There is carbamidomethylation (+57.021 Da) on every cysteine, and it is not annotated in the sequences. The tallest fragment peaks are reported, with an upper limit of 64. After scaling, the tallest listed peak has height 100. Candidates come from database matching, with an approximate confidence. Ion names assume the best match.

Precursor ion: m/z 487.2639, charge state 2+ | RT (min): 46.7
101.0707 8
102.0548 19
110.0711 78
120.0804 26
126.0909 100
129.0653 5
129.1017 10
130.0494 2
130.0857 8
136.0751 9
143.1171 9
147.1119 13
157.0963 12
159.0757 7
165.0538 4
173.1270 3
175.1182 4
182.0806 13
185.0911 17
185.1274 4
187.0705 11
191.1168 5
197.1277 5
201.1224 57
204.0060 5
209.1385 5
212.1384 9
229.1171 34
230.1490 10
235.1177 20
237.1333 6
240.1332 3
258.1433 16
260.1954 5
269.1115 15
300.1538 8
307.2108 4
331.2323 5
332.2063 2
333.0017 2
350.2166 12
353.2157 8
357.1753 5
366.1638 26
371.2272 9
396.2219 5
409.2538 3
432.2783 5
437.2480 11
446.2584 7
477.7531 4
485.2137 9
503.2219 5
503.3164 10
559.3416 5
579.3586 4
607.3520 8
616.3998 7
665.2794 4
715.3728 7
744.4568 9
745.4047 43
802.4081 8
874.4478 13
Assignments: {"y(1) +K": 147.1119, "y(2) +L": 260.1954, "y(3) +A": 331.2323, "y(4) +D": 446.2584, "y(5) +I": 559.3416, "y(7) +GE": 745.4047, "y(8) +E": 874.4478, "b(2) +VE": 229.1171, "y(1)-18": 129.1017, "y(1)-17": 130.0857, "a(2)": 201.1224, "a(3)": 258.1433, "internal-GEI": 300.1538, "imm. E": 102.0548}
First choice: VEGEIDALK
P(correct): 99%
Competing matches: none found
Elemental formula: C42H72N10O16
Monoisotopic mass: 972.5128 Da
Precursor mass error: +0.5 ppm
Order not fixed by the main ion series: G3-E4

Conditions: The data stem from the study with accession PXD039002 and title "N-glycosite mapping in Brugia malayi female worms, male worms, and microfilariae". The sample is from Brugia malayi. Experimental condition: material: whole worms; time: adult female; treatment: PNGase F deglycosylation in 18O water; extract: total tryptic peptides (no enrichment). The digestion used trypsin. Note that the data were acquired on Q Exactive with HCD fragmentation.